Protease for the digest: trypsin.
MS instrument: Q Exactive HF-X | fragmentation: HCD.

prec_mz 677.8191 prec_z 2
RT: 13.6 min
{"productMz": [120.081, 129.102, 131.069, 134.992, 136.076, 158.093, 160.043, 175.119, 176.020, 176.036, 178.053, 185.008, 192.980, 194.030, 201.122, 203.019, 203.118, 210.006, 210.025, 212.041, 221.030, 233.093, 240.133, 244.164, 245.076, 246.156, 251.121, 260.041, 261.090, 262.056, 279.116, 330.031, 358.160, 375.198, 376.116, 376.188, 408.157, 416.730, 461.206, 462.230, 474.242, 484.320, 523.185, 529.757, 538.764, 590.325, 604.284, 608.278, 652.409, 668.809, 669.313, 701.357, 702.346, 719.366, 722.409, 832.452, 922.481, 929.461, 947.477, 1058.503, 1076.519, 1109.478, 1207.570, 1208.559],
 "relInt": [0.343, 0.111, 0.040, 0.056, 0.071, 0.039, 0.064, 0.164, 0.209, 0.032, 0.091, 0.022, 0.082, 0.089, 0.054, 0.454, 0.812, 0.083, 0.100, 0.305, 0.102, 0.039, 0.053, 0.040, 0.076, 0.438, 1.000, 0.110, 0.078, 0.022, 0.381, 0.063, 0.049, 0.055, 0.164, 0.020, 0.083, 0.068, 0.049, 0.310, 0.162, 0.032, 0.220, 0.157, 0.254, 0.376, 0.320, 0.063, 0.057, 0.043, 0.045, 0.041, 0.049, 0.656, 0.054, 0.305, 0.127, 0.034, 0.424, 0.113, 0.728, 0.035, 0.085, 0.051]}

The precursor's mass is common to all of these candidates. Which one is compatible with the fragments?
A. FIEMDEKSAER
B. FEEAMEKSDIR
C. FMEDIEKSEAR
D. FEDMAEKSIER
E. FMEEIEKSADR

(C)
Ion types: b and y; matched: 7 for A, 3 for B, 18 for C, 6 for D and 9 for E.

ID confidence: 0.99
Explained peaks:
* 120.08 = F immonium
* 158.09 = y1-NH3
* 175.12 = y1
* 233.09 = int. ME-CO
* 245.08 = int. ED
* 246.16 = y2
* 251.12 = a2
* 261.09 = int. ME
* 279.12 = b2
* 358.16 = int. EDI
* 375.20 = y3
* 376.12 = int. MED
* 408.16 = b3
* 416.73 = y7++
* 462.23 = y4
* 474.24 = y8++
* 523.19 = b4
* 529.76 = y9-H2O++
* 538.76 = y9++
* 590.33 = y5
* 604.28 = y10++
* 668.81 = prec-H2O++
* 669.31 = prec-H2O++ 13C
* 701.36 = y6-H2O
* 702.35 = y6-NH3
* 719.37 = y6
* 832.45 = y7
* 929.46 = y8-H2O
* 947.48 = y8
* 1058.50 = y9-H2O
* 1076.52 = y9
* 1109.48 = b9
* 1207.57 = y10